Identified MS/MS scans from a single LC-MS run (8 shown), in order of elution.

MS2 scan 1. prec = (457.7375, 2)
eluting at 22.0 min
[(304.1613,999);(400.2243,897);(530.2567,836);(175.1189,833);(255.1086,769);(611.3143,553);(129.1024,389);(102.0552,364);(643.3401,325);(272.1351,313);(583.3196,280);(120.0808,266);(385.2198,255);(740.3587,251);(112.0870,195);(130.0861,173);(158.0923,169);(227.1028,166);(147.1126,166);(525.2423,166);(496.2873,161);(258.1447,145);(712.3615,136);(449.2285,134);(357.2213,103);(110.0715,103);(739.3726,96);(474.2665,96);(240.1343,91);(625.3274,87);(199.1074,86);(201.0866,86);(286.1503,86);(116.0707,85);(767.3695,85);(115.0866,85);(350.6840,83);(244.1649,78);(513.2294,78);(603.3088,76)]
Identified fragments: 304.1613 = y2, 400.2243 = y6²⁺, 530.2567 = y4, 175.1189 = y1, 255.1086 = b2-NH3, 611.3143 = b5, 102.0552 = immonium E, 643.3401 = y5, 272.1351 = b2, 583.3196 = a5, 385.2198 = b3, 740.3587 = b6, 112.0870 = immonium R-NH3, 158.0923 = y1-NH3, 227.1028 = int(PE), 496.2873 = int(RIPE), 712.3615 = a6, 449.2285 = precursor-NH3²⁺, 357.2213 = a3, 625.3274 = y5-H2O, 199.1074 = int(PE-CO), 286.1503 = y2-H2O, 513.2294 = y4-NH3
Suggested sequence: DRIPEER
Confidence in the match: 99%
Mods: none; Protein: Exocyst complex component 6 (EXOC6, Q8TAG9); Location: 249-255; Measured neutral mass: 913.460 Da

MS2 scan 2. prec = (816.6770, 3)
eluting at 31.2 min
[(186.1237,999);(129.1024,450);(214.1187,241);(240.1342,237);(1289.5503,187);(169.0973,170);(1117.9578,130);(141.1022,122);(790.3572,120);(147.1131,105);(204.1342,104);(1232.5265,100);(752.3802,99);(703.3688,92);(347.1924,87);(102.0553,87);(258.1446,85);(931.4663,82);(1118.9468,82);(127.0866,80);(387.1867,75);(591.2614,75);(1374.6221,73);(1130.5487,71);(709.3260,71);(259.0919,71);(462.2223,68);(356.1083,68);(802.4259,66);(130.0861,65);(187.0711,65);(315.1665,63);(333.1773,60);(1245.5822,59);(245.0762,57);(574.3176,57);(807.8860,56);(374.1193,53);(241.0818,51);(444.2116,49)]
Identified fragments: 186.1237 = a2, 129.1024 = y1-H2O, 214.1187 = b2, 1289.5503 = y12, 1117.9578 = y20²⁺, 790.3572 = y7, 147.1131 = y1, 1232.5265 = y11, 347.1924 = y3, 102.0553 = immonium E, 258.1446 = y2-H2O, 387.1867 = int(EEK), 591.2614 = y5, 709.3260 = y13²⁺, 259.0919 = int(EE), 462.2223 = y4, 356.1083 = int(EED-H2O), 130.0861 = y1-NH3, 187.0711 = int(GE), 315.1665 = int(EKG), 245.0762 = int(ED), 374.1193 = int(EED), 241.0818 = int(EE-H2O), 444.2116 = y4-H2O
Suggested sequence: NVGEEEDEEKGPTEDAQEDAEK
Confidence in the match: 90%
Mods: none; Protein: Protein CLEC16A (CLEC16A, Q2KHT3); Location: 395-416; Measured neutral mass: 2447.009 Da

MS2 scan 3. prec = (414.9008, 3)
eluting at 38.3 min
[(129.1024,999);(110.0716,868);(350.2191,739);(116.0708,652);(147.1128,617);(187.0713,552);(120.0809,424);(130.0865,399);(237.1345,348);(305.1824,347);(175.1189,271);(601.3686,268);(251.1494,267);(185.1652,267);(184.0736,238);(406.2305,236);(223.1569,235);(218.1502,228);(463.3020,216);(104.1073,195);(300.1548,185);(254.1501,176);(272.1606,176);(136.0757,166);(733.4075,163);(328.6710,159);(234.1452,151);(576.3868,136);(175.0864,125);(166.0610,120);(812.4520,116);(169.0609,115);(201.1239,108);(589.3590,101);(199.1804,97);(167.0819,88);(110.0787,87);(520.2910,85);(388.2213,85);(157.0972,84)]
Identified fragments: 129.1024 = y1-H2O, 110.0716 = immonium H, 350.2191 = b3, 147.1128 = y1, 130.0865 = y1-NH3, 305.1824 = y3, 185.1652 = a2, 406.2305 = y4, 218.1502 = y2, 463.3020 = b4, 576.3868 = b5, 201.1239 = y2-NH3, 388.2213 = y4-H2O
Suggested sequence: IVHILNM(+15.99)TSAK
Confidence in the match: 99%
Mods: oxidation on M7; Protein: Inhibitor of nuclear factor kappa-B kinase subunit alpha (CHUK, O15111); Location: 312-322; Measured neutral mass: 1241.681 Da

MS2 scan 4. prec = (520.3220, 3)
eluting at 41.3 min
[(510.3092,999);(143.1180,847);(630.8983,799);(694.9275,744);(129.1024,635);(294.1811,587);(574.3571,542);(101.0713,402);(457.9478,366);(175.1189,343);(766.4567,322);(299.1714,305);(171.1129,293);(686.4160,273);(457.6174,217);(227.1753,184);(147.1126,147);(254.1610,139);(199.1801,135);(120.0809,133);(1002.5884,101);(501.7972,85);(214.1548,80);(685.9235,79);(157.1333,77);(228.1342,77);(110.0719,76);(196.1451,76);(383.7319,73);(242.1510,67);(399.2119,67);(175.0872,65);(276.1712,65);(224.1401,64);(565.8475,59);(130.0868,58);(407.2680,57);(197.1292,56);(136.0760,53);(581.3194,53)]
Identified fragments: 510.3092 = y9²⁺, 143.1180 = a2, 630.8983 = y11²⁺, 694.9275 = y12²⁺, 574.3571 = y10²⁺, 101.0713 = immonium Q, 175.1189 = y1, 766.4567 = y7, 299.1714 = b3, 171.1129 = b2, 686.4160 = y12-NH3²⁺, 254.1610 = int(PR), 1002.5884 = y9-NH3, 501.7972 = y9-NH3²⁺, 214.1548 = int(QL-CO), 228.1342 = int(VQ), 383.7319 = y7²⁺, 242.1510 = int(QL), 565.8475 = y10-NH3²⁺
Suggested sequence: AVQLKPRPPQGLVR
Confidence in the match: 90%
Mods: none; Protein: Mannosyl-oligosaccharide glucosidase (MOGS, Q13724); Location: 661-674; Measured neutral mass: 1557.944 Da

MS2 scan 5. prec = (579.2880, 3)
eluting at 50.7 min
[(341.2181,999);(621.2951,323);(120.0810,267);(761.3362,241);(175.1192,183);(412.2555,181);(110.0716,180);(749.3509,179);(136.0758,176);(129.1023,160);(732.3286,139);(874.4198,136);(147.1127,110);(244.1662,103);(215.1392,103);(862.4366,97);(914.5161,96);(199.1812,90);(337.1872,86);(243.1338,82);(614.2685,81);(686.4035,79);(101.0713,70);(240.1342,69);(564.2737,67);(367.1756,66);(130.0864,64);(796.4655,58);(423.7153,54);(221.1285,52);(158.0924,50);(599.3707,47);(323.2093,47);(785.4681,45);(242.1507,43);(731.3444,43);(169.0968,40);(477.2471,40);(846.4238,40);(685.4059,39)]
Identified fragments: 621.2951 = y6, 120.0810 = immonium F, 761.3362 = b6, 175.1192 = y1, 412.2555 = int(ILQG), 110.0716 = immonium H, 749.3509 = y7, 732.3286 = y7-NH3, 874.4198 = b7, 862.4366 = y8, 614.2685 = b5, 101.0713 = immonium Q, 564.2737 = y5, 221.1285 = a2, 158.0924 = y1-NH3, 242.1507 = int(LQ), 731.3444 = y7-H2O, 846.4238 = a7
Suggested sequence: TFNHNFILQGSSTNR
Confidence in the match: 99%
Mods: none; Protein: Rab effector MyRIP (MYRIP, Q8NFW9); Location: 823-837; Measured neutral mass: 1734.842 Da

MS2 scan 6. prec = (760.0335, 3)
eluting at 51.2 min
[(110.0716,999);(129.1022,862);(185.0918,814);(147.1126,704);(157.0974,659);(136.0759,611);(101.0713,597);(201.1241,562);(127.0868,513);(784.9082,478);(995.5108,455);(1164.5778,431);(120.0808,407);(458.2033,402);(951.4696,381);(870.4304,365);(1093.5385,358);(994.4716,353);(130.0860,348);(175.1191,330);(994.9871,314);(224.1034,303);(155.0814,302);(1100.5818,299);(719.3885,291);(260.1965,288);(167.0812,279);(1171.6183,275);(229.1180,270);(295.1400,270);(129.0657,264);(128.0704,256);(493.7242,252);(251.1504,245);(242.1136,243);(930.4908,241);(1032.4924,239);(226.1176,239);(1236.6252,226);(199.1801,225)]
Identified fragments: 110.0716 = immonium H, 129.1022 = y1-H2O, 185.0918 = int(PS), 147.1126 = y1, 157.0974 = int(PS-CO), 136.0759 = immonium Y, 101.0713 = a2, 127.0868 = int(GP-CO), 784.9082 = y14²⁺, 1164.5778 = y10, 458.2033 = b5-H2O, 1093.5385 = y9, 994.4716 = y8, 130.0860 = y1-NH3, 224.1034 = int(GPS-H2O), 155.0814 = int(GP), 719.3885 = y6, 260.1965 = y2, 167.0812 = int(PS-H2O), 295.1400 = b4-H2O, 129.0657 = b2, 242.1136 = int(GPS), 930.4908 = y8-CH4SO, 226.1176 = b3
Suggested sequence: AGPSYSM(+15.99)PVHAAVQM(+15.99)TTEQLK
Confidence in the match: 90%
Mods: oxidation on M7 and oxidation on M15; Protein: Helicase-like transcription factor (HLTF, Q14527); Location: 191-211; Measured neutral mass: 2277.079 Da

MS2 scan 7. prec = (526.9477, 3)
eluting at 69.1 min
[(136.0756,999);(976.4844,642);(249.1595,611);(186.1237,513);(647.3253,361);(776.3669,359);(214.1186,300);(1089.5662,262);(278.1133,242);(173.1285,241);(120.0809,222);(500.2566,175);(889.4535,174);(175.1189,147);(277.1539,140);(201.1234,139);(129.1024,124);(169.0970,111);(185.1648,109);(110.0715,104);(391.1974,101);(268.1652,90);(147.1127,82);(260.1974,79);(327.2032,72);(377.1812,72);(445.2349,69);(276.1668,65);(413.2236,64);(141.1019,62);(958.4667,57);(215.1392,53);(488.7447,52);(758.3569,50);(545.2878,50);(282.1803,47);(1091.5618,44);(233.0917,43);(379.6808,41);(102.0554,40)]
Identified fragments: 136.0756 = immonium Y, 976.4844 = y8, 249.1595 = a2, 186.1237 = int(NV-CO), 647.3253 = y5, 776.3669 = y6, 214.1186 = int(NV), 1089.5662 = y9, 278.1133 = int(YN), 173.1285 = int(IS-CO), 120.0809 = immonium F, 500.2566 = y4, 889.4535 = y7, 175.1189 = y1, 277.1539 = b2, 201.1234 = int(IS), 110.0715 = immonium H, 391.1974 = b3, 327.2032 = int(NVI), 377.1812 = int(YNV), 276.1668 = y2, 413.2236 = y3, 958.4667 = y8-H2O, 488.7447 = y8²⁺, 758.3569 = y6-H2O, 545.2878 = y9²⁺, 379.6808 = y6-H2O²⁺, 102.0554 = immonium E
Suggested sequence: LYNVISLEFSHTR
Confidence in the match: 99%
Mods: none; Protein: Lysine-specific demethylase 2A (KDM2A, Q9Y2K7); Location: 140-152; Measured neutral mass: 1577.821 Da

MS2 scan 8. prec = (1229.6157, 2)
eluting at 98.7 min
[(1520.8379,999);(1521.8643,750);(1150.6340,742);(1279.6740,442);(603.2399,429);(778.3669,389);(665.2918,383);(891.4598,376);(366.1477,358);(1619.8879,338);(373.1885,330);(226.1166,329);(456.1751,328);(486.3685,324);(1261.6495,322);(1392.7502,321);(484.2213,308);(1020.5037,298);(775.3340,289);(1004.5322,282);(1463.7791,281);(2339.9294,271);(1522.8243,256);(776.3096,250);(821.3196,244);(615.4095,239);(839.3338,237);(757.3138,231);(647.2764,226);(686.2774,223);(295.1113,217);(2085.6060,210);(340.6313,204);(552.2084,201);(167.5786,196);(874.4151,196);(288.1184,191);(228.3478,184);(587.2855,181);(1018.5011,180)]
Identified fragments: 1520.8379 = y13, 1150.6340 = y9, 1279.6740 = y10, 603.2399 = b6-H2O, 665.2918 = int(PQFYE), 366.1477 = int(FM(+15.99)A), 1619.8879 = y14, 373.1885 = int(PQF), 456.1751 = b5-H2O, 486.3685 = y4, 1392.7502 = y11, 821.3196 = b8-H2O, 615.4095 = y5, 839.3338 = b8, 288.1184 = b3
Suggested sequence: TADGEFM(+15.99)AVGAIEPQFYELLIK
Confidence in the match: 90%
Mods: oxidation on M7; Protein: Alpha-methylacyl-CoA racemase (AMACR, Q9UHK6); Location: 225-246; Measured neutral mass: 2457.217 Da

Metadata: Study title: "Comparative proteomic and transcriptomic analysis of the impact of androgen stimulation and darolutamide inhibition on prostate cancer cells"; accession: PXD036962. Sample organism: Homo sapiens. Sample details: strain: VCaP; material: prostate cancer cell line. Protease used: trypsin. The spectra come from Q Exactive Plus, and fragmentation was by HCD.